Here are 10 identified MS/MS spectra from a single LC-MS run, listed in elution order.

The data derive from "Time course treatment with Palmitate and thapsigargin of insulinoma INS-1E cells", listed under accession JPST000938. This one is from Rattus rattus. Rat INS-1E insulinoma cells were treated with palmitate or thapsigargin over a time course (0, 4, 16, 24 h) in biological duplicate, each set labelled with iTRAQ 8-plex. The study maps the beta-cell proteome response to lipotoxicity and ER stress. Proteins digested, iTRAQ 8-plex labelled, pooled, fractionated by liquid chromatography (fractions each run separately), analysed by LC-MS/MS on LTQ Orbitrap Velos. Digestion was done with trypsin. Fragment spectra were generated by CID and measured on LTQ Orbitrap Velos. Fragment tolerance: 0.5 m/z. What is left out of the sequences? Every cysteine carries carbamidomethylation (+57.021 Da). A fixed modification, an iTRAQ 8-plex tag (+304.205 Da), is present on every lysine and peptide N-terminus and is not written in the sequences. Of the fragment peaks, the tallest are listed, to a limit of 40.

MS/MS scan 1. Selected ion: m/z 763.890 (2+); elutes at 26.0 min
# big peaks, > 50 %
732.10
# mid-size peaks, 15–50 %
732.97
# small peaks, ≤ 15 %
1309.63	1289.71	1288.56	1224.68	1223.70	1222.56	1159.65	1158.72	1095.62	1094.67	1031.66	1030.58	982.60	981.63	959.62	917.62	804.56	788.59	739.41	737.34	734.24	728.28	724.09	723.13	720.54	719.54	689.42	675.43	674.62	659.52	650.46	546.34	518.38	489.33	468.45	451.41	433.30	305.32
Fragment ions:
- 739.41: y6
- 981.63: y8
- 1094.67: y9
- 433.30: b1
- 546.34: b2
- 659.52: b3
- 788.59: b4
- 518.38: a2
- 982.60: y8 13C
- 1095.62: y9 13C
Leading candidate: QILESM[Oxidation]QSDR
Confidence: high
Other contenders: none found

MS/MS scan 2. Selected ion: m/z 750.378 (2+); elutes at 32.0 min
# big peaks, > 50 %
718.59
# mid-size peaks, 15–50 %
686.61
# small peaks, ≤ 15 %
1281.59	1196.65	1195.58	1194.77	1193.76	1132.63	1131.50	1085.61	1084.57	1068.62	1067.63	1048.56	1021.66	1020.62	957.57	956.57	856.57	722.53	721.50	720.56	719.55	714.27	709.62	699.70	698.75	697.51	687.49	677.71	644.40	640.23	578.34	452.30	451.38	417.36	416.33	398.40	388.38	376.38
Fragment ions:
- 416.33: y3
- 644.40: y5
- 452.30: b1
- 1084.57: b6
- 1067.63: b6-NH3
- 1195.58: b7-NH3
- 417.36: y3 13C
- 1068.62: b6-NH3 13C
- 1085.61: b6 13C
- 1196.65: b7-NH3 13C
Leading candidate: M[Oxidation]QM[Oxidation]EIDQLR
Confidence: high
Other contenders: none found

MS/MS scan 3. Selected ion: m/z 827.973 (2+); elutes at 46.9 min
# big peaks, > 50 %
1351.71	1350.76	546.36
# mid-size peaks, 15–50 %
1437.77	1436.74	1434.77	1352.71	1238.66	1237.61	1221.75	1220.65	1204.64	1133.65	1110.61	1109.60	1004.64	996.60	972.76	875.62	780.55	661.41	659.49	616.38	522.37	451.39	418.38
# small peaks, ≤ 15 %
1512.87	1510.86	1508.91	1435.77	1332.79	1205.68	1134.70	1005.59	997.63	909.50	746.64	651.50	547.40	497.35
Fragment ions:
- 451.39: y1
- 522.37: y2
- 651.50: y3
- 780.55: y4
- 909.50: y5
- 996.60: y6
- 1109.60: y7
- 1237.61: y8
- 418.38: b1
- 546.36: b2
- 659.49: b3
- 746.64: b4
- 875.62: b5
- 1004.64: b6
- 1133.65: b7
- 1204.64: b8
- 1220.65: y8-NH3
- 547.40: b2 13C
- 997.63: y6 13C
- 1005.59: b6 13C
- 1110.61: y7 13C
- 1134.70: b7 13C
- 1205.68: b8 13C
- 1221.75: y8-NH3 13C
- 1238.66: y8 13C
Leading candidate: LQLSEEEAK
Confidence: very high
Other contenders: none found

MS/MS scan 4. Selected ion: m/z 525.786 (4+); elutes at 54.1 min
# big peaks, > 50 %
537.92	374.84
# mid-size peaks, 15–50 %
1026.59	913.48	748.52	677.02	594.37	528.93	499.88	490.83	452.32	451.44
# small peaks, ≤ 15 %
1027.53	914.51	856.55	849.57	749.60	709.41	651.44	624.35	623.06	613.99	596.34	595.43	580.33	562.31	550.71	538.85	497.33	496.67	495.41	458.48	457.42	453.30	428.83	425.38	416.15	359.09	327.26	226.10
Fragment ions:
- 451.44: y1
- 226.10: y1^2+
- 580.33: y2
- 651.44: y3
- 748.52: y4
- 374.84: y4^2+
- 849.57: y5
- 425.38: y5^2+
- 537.92: y7^2+
- 623.06: y9^2+
- 709.41: b4
- 856.55: b5
- 913.48: b6
- 457.42: b6^2+
- 1026.59: b7
- 677.02: b10^2+
- 528.93: y7-H2O^2+
- 613.99: y9-H2O^2+
- 495.41: a2
- 594.37: b3 or y8^2+
- 749.60: y4 13C
- 914.51: b6 13C
- 1027.53: b7 13C
Leading candidate: FAADM[Oxidation]GIPQTPAEK
Confidence: very high
Other contenders: none found

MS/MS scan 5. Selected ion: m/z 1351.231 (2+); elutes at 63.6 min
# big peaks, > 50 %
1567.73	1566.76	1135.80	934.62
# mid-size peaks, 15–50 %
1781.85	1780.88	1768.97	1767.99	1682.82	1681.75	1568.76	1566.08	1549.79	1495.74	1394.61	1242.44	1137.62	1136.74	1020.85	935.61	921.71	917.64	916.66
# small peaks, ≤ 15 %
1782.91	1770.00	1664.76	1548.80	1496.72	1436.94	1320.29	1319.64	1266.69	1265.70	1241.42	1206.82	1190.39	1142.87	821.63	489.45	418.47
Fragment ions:
- 821.63: y7
- 934.62: y8
- 1265.70: y11
- 1394.61: y12
- 1495.74: y13
- 1566.76: y14
- 1681.75: y15
- 1780.88: y16
- 1142.87: y18^2+
- 418.47: b1
- 489.45: b2
- 921.71: b3
- 1020.85: b4
- 1135.80: b5
- 1206.82: b6
- 1436.94: b8
- 1566.08: b9
- 1767.99: b11
- 916.66: y8-H2O
- 917.64: y8-NH3
- 1548.80: y14-H2O
- 1549.79: y14-NH3
- 1664.76: y15-NH3
- 935.61: y8 13C
- 1266.69: y11 13C
- 1496.72: y13 13C
- 1567.73: y14 13C
- 1682.82: y15 13C
- 1768.97: b11 13C
- 1781.85: y16 13C
Leading candidate: LAKVDATEESDLAQQYGVR
Confidence: very high
Other contenders: none found

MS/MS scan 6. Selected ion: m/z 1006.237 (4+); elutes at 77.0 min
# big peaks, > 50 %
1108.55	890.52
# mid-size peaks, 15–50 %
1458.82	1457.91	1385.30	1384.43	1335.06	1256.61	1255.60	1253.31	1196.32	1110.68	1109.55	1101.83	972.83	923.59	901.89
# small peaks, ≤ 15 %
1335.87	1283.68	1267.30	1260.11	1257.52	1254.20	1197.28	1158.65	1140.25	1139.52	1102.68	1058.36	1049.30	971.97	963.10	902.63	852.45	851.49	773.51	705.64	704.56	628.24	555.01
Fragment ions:
- 704.56: y7
- 851.49: y8
- 1108.55: y10
- 1255.60: y11
- 1058.36: b13^2+
- 1139.52: b14^2+
- 1196.32: b15^2+
- 1253.31: b16^2+
- 1335.06: b17^2+
- 1384.43: b18^2+
- 1457.91: b19^2+
- 555.01: y10^2+ or b4-H2O^2+
- 705.64: y7 13C
- 852.45: y8 13C
- 1109.55: y10 13C
- 1256.61: y11 13C
Leading candidate: IM[Oxidation]KEM[Oxidation]GVDPDQETYINYVFPCFGSVQSAR
Confidence: high
Other contenders: none found

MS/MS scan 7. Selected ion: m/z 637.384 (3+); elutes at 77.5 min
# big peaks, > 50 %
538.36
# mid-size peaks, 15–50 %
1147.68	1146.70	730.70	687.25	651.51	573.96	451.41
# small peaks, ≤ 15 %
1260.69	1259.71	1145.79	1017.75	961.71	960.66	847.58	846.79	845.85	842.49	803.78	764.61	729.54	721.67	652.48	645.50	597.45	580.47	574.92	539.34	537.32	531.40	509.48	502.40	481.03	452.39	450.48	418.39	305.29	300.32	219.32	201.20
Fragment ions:
- 451.41: y1
- 538.36: y2
- 651.51: y3
- 764.61: y4
- 418.39: b1
- 531.40: b2
- 645.50: b3
- 847.58: b5
- 960.66: b6
- 1017.75: b7
- 509.48: b7^2+
- 1146.70: b8
- 573.96: b8^2+
- 1259.71: b9
- 687.25: b10^2+
- 730.70: b11^2+
- 721.67: b11-H2O^2+
- 452.39: y1 13C
- 539.34: y2 13C
- 652.48: y3 13C
- 961.71: b6 13C
- 1147.68: b8 13C
- 1260.69: b9 13C
Leading candidate: LLNSDLGELISK
Confidence: very high
Other contenders: none found

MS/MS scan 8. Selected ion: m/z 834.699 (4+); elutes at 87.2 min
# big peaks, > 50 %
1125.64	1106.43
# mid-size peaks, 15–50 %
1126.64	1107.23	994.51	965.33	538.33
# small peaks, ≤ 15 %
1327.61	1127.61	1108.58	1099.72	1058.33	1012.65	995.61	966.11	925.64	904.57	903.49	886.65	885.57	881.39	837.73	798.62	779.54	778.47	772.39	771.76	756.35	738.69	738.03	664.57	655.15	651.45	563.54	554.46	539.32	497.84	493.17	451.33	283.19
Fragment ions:
- 451.33: y1
- 538.33: y2
- 651.45: y3
- 798.62: y4
- 885.57: y5
- 655.15: y9^2+
- 965.33: y14^2+
- 1106.43: y17^2+
- 778.47: b5
- 925.64: b6
- 1012.65: b7
- 1125.64: b8
- 994.51: b7-H2O
- 539.32: y2 13C
- 779.54: b5 13C
- 995.61: b7-H2O 13C
- 1126.64: b8 13C
Leading candidate: SGSLEFSIPGQPNDFFPVQVSFISK
Confidence: very high
Other contenders: none found

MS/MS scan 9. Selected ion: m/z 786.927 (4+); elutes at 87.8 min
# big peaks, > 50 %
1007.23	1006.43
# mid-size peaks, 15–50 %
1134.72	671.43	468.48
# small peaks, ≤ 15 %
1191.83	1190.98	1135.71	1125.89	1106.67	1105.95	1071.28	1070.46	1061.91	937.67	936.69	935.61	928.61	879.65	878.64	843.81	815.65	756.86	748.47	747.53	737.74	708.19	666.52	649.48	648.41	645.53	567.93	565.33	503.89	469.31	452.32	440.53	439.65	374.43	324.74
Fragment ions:
- 645.53: y5
- 815.65: y7
- 928.61: y8
- 843.81: y15^2+
- 1006.43: y18^2+
- 671.43: y18^3+
- 1070.46: y19^2+
- 1105.95: y20^2+
- 1190.98: y22^2+
- 452.32: b1
- 565.33: b2
- 666.52: b3
- 878.64: b5
- 935.61: b6
- 468.48: b6^2+
- 503.89: b7^2+
- 1134.72: b8
- 648.41: b3-H2O
- 747.53: b4-H2O
- 649.48: b3-H2O 13C
- 748.47: b4-H2O 13C
- 879.65: b5 13C
- 936.69: b6 13C
- 1135.71: b8 13C
Leading candidate: M[Oxidation]LTVLGAQPDLLSAEDLELAVGHLYR
Confidence: very high
Other contenders: none found

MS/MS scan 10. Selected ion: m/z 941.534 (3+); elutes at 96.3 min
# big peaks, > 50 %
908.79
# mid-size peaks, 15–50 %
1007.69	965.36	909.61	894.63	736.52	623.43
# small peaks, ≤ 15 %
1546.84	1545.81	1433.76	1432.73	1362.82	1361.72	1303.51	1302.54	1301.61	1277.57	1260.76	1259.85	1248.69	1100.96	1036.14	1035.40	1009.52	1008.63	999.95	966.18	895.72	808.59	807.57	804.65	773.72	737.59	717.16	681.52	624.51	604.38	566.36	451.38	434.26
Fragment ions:
- 451.38: y1
- 566.36: y2
- 623.43: y3
- 736.52: y4
- 807.57: y5
- 894.63: y6
- 1007.69: y7
- 604.38: b3
- 804.65: b5
- 1248.69: b9
- 1361.72: b10
- 1432.73: b11
- 717.16: b11^2+
- 1545.81: b12
- 773.72: b12^2+
- 908.79: b15^2+
- 965.36: b16^2+
- 1259.85: y10-H2O
- 1035.40: b18-H2O^2+
- 624.51: y3 13C
- 737.59: y4 13C
- 808.59: y5 13C
- 895.72: y6 13C
- 1362.82: b10 13C
- 1433.76: b11 13C
- 1546.84: b12 13C
Leading candidate: EGISINCGLLALGNVISALGDK
Confidence: very high
Other contenders: none found